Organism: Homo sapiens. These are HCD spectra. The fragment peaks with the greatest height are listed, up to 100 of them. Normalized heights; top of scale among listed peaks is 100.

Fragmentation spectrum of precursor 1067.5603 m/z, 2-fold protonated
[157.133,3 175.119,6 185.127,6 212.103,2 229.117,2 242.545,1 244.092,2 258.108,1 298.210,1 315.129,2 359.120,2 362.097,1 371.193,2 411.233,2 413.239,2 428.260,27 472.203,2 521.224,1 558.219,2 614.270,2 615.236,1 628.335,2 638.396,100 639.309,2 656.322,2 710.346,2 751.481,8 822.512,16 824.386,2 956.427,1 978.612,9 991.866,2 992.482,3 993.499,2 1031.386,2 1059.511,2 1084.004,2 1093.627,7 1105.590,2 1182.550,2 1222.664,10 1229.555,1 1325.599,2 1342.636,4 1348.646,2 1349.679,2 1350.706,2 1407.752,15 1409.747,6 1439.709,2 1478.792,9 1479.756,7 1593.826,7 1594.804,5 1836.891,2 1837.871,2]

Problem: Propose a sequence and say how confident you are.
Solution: ALIDQDAGQEDGVAIPLPGVR
Estimated probability: 0.99

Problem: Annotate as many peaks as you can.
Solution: 157.13 (a2), 175.12 (y1), 185.13 (b2), 229.12 (int ID), 244.09 (int DQ), 258.11 (int QE), 298.21 (b3), 315.13 (int QDA), 359.12 (int DQD), 411.23 (y4-NH3), 413.24 (b4), 428.26 (y4), 472.20 (int IDQD), 638.40 (y6), 656.32 (b6), 751.48 (y7), 822.51 (y8), 978.61 (y10), 1093.63 (y11), 1222.66 (y12), 1407.75 (y14), 1478.79 (y15), 1593.83 (y16), 1836.89 (y18)

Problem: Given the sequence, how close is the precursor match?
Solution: Calculation gives m/z 1067.5606, hence an error of -0.3 ppm.

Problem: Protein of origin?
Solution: Periodic tryptophan protein 2 homolog (PWP2, Q15269), residues 670 to 690.